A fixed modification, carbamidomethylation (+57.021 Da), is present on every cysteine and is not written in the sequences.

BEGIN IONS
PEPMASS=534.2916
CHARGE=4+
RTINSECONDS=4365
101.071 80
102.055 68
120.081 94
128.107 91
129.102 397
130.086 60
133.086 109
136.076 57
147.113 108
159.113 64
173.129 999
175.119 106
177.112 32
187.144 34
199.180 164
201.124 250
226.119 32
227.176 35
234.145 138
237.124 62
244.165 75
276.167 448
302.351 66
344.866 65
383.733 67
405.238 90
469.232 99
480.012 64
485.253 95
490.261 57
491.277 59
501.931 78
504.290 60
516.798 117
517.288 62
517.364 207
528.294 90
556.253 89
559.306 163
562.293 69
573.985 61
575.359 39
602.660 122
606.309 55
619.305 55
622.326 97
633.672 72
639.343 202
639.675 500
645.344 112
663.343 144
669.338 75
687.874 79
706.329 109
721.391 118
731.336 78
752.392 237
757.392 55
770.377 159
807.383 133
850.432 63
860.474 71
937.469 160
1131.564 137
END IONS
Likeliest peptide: SIQSGPLKISSVSEVMKESK, high, 99%
PTMs: none
Calculated monoisotopic mass: 2133.1351 Da
Precursor mass error: +1.0 ppm
Explained intensity: 39%
Backbone bonds with an ion: 10 of 19
Source protein: MICOS complex subunit MIC60 (IMMT, Q16891)
Location: 103-122
Matched peaks: a2 (173.129); y1-H2O (129.102); b2 (201.124); y8 (937.469); b19^3+ (663.343); y2 (234.145); y17^3+ (602.660); y6 (721.391); y18^3+ (645.344); y1 (147.113); y8^2+ (469.232); y5 (622.326); Imm-Q (101.071); y10^2+ (562.293); Imm-E (102.055); y7 (850.432); y1-NH3 (130.086); y4 (491.277)

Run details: In terms of species, the sample is from Homo sapiens. Digestion of the proteins employed trypsin. Fragmentation type: HCD.